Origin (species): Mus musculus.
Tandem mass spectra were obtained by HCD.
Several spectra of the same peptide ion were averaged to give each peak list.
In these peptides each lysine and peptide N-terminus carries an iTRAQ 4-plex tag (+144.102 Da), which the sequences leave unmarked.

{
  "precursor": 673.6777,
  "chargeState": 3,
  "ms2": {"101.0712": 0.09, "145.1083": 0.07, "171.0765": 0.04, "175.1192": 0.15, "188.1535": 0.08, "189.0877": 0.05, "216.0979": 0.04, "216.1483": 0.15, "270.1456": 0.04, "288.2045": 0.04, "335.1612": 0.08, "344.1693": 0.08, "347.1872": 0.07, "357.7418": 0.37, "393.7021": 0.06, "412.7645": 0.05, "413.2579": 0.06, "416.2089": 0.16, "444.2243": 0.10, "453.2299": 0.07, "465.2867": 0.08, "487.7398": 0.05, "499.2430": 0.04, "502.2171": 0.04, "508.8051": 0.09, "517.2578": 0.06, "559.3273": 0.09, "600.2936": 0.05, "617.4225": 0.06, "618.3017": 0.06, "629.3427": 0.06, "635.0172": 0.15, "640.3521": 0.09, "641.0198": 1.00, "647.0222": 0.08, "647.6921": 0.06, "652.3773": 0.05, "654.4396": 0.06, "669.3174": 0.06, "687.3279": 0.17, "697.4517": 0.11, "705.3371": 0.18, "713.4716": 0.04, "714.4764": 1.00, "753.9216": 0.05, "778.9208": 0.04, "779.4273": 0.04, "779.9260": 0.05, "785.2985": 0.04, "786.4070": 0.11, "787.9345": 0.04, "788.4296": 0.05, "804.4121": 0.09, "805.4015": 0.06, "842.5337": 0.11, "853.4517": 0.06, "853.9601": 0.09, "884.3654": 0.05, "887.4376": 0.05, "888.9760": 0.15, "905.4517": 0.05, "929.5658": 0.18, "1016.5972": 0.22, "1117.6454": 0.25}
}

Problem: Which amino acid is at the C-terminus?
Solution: That is arginine (R).

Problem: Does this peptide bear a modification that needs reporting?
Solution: Reportable modification: yes; phosphorylation on S3.

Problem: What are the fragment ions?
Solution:
714.4764: y5
641.0198: precursor-H3PO4 3+
357.7418: y5 2+
1117.6454: y9
1016.5972: y8
929.5658: y7
705.3371: b6-H3PO4
416.2089: b3-H3PO4
175.1192: y1
216.1483: b1
697.4517: y5-NH3
842.5337: y6
804.4121: b7-H3PO4
559.3273: y9 2+
101.0712: Imm-Q
853.9601: y15-H3PO4 2+ iso1
508.8051: y8 2+
188.1535: a1
465.2867: y7 2+
347.1872: b2
145.1083: intact tag
413.2579: y6-NH3 2+
618.3017: b5-H3PO4
517.2578: b4-H3PO4
853.4517: y15-H3PO4 2+
617.4225: y4
788.4296: y14-H3PO4 2+ iso1
189.0877: internal TS
652.3773: y11 2+
905.4517: b8-H3PO4
884.3654: b7-H2O
787.9345: y14-H3PO4 2+
288.2045: y2
216.0979: internal SQ
171.0765: internal TS-H2O
785.2985: b6-H2O

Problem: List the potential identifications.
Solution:
#1 AMS[Phospho]TTSVTSSQPGKLR (confidence 85%)
#2 AMST[Phospho]TSVTSSQPGKLR (confidence 5%)
#3 AMSTT[Phospho]SVTSSQPGKLR (confidence 5%)

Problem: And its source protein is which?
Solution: Drebrin-like protein (Dbnl, Q62418), residues 275 to 290.